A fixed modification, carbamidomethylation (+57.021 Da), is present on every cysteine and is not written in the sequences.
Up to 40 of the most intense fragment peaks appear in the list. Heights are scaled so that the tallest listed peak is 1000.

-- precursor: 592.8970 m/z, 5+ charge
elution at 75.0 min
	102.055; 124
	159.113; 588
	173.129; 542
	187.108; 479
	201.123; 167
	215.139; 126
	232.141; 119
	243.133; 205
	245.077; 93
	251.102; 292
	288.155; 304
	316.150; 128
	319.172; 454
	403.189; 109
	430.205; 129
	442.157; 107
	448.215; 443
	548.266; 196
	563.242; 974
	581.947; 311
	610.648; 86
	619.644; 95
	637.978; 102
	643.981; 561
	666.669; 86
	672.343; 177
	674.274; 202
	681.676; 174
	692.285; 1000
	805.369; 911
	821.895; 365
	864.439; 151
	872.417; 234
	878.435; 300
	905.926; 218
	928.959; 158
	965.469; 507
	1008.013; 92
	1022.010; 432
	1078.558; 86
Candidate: SVTPLVKPHNFMHPDDNLILEDESGR
Match confidence: fairly high, 90%
Formula: C129H202N36O42S
Theoretical neutral mass: 2959.4498 Da
Bond coverage: 10 of 25
Residues the ladder does not order: S1-V2, P4-N17, G25-R26
Peaks accounted for: y6 (692.285), y5 (563.242), y7 (805.369), a2 (159.113), b17^3 (643.981), int. VT-CO (173.129), b17^2 (965.469), b2 (187.108), y3 (319.172), y4 (448.215), b18^2 (1022.010), b3 (288.155), int. LE (243.133), y6-H2O (674.274), b18^3 (681.676), int. VT (201.123), y4-H2O (430.205), int. LE-CO (215.139), E immonium (102.055), y2 (232.141), y7^2 (403.189), int. PDDN (442.157), int. ED (245.077), b19^2 (1078.558)

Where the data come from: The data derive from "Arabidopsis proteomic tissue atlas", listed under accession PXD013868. The sample comes from Arabidopsis thaliana. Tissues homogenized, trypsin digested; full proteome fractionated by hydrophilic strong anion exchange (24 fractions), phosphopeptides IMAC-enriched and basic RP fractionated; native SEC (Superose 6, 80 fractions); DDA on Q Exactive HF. Sample details: strain: Columbia-0; genotype: wild type. The digestion used trypsin. The spectra come from Q Exactive HF, and fragmentation was by HCD.